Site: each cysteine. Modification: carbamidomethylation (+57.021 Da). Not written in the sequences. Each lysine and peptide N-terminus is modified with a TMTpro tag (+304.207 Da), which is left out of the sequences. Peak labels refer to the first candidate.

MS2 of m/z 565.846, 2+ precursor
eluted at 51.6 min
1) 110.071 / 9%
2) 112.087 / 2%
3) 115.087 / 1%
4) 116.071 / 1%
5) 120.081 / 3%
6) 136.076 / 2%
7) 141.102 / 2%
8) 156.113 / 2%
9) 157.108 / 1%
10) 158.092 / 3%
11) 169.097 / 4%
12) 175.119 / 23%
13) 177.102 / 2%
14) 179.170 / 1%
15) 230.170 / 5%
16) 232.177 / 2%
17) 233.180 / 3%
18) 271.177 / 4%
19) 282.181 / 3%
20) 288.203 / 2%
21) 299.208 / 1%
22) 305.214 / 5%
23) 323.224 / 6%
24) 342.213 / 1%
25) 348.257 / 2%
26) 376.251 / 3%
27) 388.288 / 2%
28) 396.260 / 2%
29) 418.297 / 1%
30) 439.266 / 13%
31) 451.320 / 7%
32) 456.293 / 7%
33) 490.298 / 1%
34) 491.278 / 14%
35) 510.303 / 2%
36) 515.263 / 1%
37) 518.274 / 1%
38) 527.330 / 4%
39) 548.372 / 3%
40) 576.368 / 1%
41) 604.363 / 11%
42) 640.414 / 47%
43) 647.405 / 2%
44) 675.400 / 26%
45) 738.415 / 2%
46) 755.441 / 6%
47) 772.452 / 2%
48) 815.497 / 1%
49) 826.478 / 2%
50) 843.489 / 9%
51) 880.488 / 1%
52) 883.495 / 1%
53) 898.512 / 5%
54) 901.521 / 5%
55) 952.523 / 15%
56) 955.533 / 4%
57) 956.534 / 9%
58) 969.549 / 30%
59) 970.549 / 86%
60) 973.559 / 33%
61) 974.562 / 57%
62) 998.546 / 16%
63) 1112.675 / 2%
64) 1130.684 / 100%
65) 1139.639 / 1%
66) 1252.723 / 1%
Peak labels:
  175.119 y1+ +R
  288.203 y2+ +L
  456.293 y4+ +PA
  527.330 y5+ +A
  640.414 y6+ +L
  755.441 y7+ +D
  376.251 b1+ +A
  491.278 b2+ +D
  604.363 b3+ +L
  675.400 b4+ +A
  772.452 b5+ +P
  843.489 b6+ +A
  157.108 y1-H2O+
  158.092 y1-NH3+
  271.177 y2-NH3+
  342.213 y3-NH3+
  439.266 y4-NH3+
  510.303 y5-NH3+
  738.415 y7-NH3+
  348.257 a1+
  576.368 a3+
  647.405 a4+
  815.497 a6+
  1130.684 prec+
  282.181 internal LAP
  112.087 Imm-R-NH3
  305.214 cleaved tag
Peptide call: ADLAPALR [near certain, 99%]
Modifications: only the fixed ones
Elemental formula: C44[13C]7H88N12[15N]2O14
Intensity explained: 47%
Source protein: Spermatogenesis associated 2-like (Spata2L, A0ABK0M6R4)
Position in protein: 65-72
Taxon: Rattus norvegicus
Measured neutral mass: 1129.677 Da
Order not fixed by the main ion series: none

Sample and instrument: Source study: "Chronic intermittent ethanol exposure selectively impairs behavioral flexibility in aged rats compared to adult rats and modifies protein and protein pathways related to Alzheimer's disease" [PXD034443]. Species sampled: Rattus norvegicus. Proteins were cut into peptides with trypsin. Spectra were acquired on Q Exactive HF.